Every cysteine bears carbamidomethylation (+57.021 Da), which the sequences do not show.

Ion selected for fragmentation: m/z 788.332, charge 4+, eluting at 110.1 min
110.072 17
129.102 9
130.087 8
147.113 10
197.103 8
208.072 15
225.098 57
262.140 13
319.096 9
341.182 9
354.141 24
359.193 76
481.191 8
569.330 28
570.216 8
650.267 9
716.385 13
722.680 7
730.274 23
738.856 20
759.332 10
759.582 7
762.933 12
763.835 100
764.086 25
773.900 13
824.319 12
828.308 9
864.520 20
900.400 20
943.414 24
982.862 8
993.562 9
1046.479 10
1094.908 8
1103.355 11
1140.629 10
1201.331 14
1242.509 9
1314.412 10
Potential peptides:
  SHETDGGS[+79.9663]AHGDEEDDGPHFEPVVPLPDK (95%)
PTMs: phosphorylation on S8 | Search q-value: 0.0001 | From protein: E3 SUMO-protein ligase RanBP2 (Ranbp2, Q9ERU9) | Position in protein: 1147-1175 | Species: Mus musculus | Measured neutral mass: 3149.299 Da | Stretches of unproven order: S1-H2, T4-D5, G6-H10, G11-D15, G17-H19, P22-V23, P25-L26
What each peak is:
precursor-H3PO4++++ 763.835
y3 359.193
b2 225.098
y5 569.330
precursor-H3PO4++++ 13C 764.086
b3 354.141
y8 864.520
Imm-H 110.072
y14++ 773.900
y13++ 716.385
y2 262.140
b9-H3PO4 824.319
b21+++ 762.933
y10 1140.629
y1 147.113
y19++ 1046.479
y3-H2O 341.182
b23+++ 828.308
b24-H3PO4++ 1242.509
y9 993.562
y1-H2O 129.102
b10-H3PO4++ 481.191
a2 197.103
b5 570.216
b21-H3PO4++ 1094.908
y1-NH3 130.087

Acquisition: The sample was prepared from Mus musculus. enzyme=trypsin. For these measurements the instrument was LTQ Orbitrap Elite.